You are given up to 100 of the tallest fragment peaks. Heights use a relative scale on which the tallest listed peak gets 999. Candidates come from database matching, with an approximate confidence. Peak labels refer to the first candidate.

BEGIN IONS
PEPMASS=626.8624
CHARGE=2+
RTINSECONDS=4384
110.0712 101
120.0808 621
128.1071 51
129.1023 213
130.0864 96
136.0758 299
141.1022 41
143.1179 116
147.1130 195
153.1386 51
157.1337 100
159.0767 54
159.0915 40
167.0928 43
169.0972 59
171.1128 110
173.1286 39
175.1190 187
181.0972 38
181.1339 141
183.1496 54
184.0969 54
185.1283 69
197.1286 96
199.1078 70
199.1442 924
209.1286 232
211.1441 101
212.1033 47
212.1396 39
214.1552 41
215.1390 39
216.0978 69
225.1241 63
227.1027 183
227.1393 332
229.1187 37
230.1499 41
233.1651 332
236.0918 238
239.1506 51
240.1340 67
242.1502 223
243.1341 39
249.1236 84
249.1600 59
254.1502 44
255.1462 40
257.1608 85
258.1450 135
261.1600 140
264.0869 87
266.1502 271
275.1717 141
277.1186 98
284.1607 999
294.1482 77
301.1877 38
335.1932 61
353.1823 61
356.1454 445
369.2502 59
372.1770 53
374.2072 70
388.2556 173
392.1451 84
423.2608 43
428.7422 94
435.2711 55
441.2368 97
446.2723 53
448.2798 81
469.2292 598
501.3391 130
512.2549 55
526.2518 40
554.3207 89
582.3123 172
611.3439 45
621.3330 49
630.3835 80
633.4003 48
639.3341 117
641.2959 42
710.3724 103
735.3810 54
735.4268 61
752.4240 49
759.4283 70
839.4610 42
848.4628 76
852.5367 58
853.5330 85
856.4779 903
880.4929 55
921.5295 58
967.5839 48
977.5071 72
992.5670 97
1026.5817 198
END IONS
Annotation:
  284.1607 b(3)
  199.1442 a(2)
  856.4779 y(7)
  469.2292 LPEE internal
  356.1454 PEE internal
  227.1393 b(2)
  266.1502 b(3)-H2O
  209.1286 b(2)-H2O
  129.1023 y(1)-H2O
  1026.5817 y(9)
  147.1130 y(1)
  388.2556 y(3)
  582.3123 PEELI internal
  275.1717 y(2)
  258.1450 y(2)-NH3
  501.3391 y(4)
  710.3724 PEELIQ internal
  130.0864 y(1)-NH3
  428.7422 y(7)²⁺
  257.1608 y(2)-H2O
  630.3835 y(5)
  759.4283 y(6)
  372.1770 EEL internal
Leading candidate: (ac)-AIGLPEELIQK (confidence 99%)
Mods: acetylation on the N-terminus
Calculated mass: 1251.7075 Da
Precursor mass error: +2.2 ppm
Source protein: Fatty acid-binding protein, liver (FABP1, P07148)
Protein positions: 21-31
Protein's organism: Homo sapiens
Neutral mass: 1251.710 Da

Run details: The sample was sourced from Homo sapiens. Sample details: clinical group: histologically normal; time: adult; material: liver; extract: SDS-PAGE gel protein fractionation; method: gel fractionation, LTQ Orbitrap Elite; fraction: 22. Digestion of the proteins employed trypsin. Which fragmentation method? HCD.